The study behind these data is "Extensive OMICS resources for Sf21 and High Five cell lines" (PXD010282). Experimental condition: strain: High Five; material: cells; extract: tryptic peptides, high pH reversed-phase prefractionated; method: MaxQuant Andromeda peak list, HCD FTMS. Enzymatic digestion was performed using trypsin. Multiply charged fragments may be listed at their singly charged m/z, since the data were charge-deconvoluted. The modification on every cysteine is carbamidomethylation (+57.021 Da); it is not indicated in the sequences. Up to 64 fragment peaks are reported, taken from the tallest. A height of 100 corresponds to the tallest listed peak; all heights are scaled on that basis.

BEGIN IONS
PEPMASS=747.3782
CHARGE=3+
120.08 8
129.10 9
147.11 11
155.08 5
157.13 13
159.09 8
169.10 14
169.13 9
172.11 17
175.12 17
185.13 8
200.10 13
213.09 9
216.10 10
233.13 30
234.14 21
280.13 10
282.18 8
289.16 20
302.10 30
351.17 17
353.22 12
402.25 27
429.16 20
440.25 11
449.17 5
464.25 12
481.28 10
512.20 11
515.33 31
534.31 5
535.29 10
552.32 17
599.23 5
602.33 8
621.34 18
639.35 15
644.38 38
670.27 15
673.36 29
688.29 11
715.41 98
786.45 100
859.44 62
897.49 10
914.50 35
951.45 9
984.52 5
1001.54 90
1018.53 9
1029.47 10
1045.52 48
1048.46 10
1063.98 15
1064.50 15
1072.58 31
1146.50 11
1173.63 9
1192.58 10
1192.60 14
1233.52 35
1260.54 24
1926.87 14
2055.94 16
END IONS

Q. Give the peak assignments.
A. 175.12 -> y1 | 289.16 -> y2 | 402.25 -> y3 | 515.33 -> y4 | 644.38 -> y5 | 715.41 -> y6 | 786.45 -> y7 | 914.50 -> y8 | 1001.54 -> y9 | 1072.58 -> y10 | 1173.63 -> y11 | 200.10 -> b2 | 481.28 -> b5 | 552.32 -> b6 | 639.35 -> b7 | 897.49 -> y8-NH3 | 280.13 -> b3-NH3 | 351.17 -> b4-NH3 | 464.25 -> b5-NH3 | 534.31 -> b6-H2O | 535.29 -> b6-NH3 | 621.34 -> b7-H2O | 172.11 -> a2 | 157.13 -> internal AI-CO | 169.10 -> internal AP | 185.13 -> internal AI | 213.09 -> internal PD | 216.10 -> internal SQ | 282.18 -> internal PAI | 353.22 -> internal APAI | 429.16 -> internal PDTD | 440.25 -> internal PAIAS

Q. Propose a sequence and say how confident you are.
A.
* QAPAIASPDTDTASQAAEILNR, almost certain, 99%